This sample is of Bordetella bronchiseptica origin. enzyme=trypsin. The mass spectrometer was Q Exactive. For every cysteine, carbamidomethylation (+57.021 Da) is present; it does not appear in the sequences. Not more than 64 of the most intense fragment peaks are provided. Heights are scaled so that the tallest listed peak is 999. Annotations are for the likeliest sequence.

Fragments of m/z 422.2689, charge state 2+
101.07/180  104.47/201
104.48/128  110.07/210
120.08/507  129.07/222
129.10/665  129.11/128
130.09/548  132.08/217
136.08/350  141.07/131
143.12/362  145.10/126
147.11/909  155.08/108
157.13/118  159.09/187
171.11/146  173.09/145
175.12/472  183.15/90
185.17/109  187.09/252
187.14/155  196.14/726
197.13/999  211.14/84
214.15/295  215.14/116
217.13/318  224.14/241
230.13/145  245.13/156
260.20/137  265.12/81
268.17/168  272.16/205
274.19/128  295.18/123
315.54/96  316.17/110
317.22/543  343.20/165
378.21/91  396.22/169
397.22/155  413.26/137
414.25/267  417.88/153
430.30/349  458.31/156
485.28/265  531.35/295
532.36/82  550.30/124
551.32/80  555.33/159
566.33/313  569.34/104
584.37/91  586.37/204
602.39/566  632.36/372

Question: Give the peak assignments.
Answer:
147.11 → y1+
260.20 → y2+
317.22 → y3+
430.30 → y4+
531.35 → y5+
602.39 → y6+
129.10 → y1-H2O+
130.09 → y1-NH3+
584.37 → y6-H2O+
224.14 → b2-H2O+
295.18 → b3-H2O+
396.22 → b4-H2O+
566.33 → b6-H2O+
101.07 → a1+
214.15 → a2+
413.26 → precursor-H2O++
272.16 → internal-TLG

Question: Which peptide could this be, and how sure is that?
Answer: QLATLGLK (99%)

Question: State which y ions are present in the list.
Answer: y1, y2, y3, y4, y5 and y6.

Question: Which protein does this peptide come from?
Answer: Receptor family ligand-binding protein (L490_1822, A0ABR4RCL6), residues 271 to 278.